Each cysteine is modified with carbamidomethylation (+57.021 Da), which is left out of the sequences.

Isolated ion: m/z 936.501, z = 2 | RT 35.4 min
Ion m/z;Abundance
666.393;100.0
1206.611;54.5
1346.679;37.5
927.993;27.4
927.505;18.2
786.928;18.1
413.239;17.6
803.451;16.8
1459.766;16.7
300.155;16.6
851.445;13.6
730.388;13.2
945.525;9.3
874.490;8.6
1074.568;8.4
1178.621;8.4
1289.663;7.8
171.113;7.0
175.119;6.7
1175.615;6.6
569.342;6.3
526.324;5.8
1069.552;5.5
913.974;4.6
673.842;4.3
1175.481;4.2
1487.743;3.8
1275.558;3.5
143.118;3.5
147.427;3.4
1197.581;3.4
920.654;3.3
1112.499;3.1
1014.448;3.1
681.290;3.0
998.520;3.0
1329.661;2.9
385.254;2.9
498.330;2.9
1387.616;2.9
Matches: {"AVEILGNTEAAHPPSPIR": "99%"}
Mods: none
Formula: C82H134N24O26
Matched intensity: 93%
Bonds covered: 14 of 17
Observed mass: 1870.987 Da
Order not shown by the fragments: A1-V2, P14-S15, P16-I17
Identified fragments:
| m/z | ion |
|---|---|
| 175.119 | y1 |
| 385.254 | y3 |
| 569.342 | y5 |
| 666.393 | y6 |
| 803.451 | y7 |
| 874.490 | y8 |
| 945.525 | y9 |
| 1074.568 | y10 |
| 1175.615 | y11 |
| 1289.663 | y12 |
| 1346.679 | y13 |
| 673.842 | y13(2+) |
| 1459.766 | y14 |
| 730.388 | y14(2+) |
| 786.928 | y15(2+) |
| 851.445 | y16(2+) |
| 171.113 | b2 |
| 300.155 | b3 |
| 413.239 | b4 |
| 526.324 | b5 |
| 998.520 | b10 |
| 1069.552 | b11 |
| 1206.611 | b12 |
| 1487.743 | b15 |
| 1329.661 | y13-NH3 |
| 143.118 | a2 |
| 498.330 | a5 |
| 1178.621 | a12 |
| 927.505 | precursor-H2O(2+) |
| 927.993 | precursor-NH3(2+) |

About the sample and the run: Sample details: run type: standard. Fragmentation used: HCD. The sample consists of synthetic peptides.